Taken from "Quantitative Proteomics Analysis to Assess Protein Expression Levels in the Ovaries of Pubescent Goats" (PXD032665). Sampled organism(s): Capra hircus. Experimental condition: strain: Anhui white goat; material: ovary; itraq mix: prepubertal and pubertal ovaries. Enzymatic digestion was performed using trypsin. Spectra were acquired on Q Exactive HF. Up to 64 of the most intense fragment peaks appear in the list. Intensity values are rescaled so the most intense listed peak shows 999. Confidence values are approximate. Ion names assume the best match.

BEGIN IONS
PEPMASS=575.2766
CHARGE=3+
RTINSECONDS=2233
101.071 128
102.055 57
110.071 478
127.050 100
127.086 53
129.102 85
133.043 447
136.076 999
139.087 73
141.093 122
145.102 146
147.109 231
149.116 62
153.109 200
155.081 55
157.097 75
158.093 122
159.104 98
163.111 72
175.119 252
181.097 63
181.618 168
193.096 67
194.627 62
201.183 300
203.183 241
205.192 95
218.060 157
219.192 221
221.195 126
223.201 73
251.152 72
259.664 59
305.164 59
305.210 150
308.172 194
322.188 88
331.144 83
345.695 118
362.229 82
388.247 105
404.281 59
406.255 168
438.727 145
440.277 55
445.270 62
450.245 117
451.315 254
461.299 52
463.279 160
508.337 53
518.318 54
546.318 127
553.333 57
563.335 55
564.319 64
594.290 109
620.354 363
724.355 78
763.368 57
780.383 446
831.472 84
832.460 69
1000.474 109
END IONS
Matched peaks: 175.119 is y1, 322.188 is y2, 450.245 is y3, 563.335 is y4, 620.354 is y5, 780.383 is y6, 1000.474 is y8, 406.255 is b1, 463.279 is b2, 564.319 is b3, 724.355 is b4, 158.093 is y1-17, 305.164 is y2-17, 445.270 is b2-18, 546.318 is b3-18, 763.368 is b5-18, 331.144 is internal C(cam)GL, 101.071 is Imm-Q, 133.043 is Imm-C(cam), 136.076 is Imm-Y
Call: (itraq8)-TGTC(cam)GYC(cam)GLQFR (99%)
Modified residues: an iTRAQ 8-plex tag on the N-terminus, carbamidomethylation on C4 and carbamidomethylation on C7
Elemental formula: C66[13C]7H114N21[15N]O22S2
Mass error: -2.6 ppm
Share of listed intensity explained: 43%
Bond coverage: 10 of 11
Order not fixed by the main ion series: G5-Y6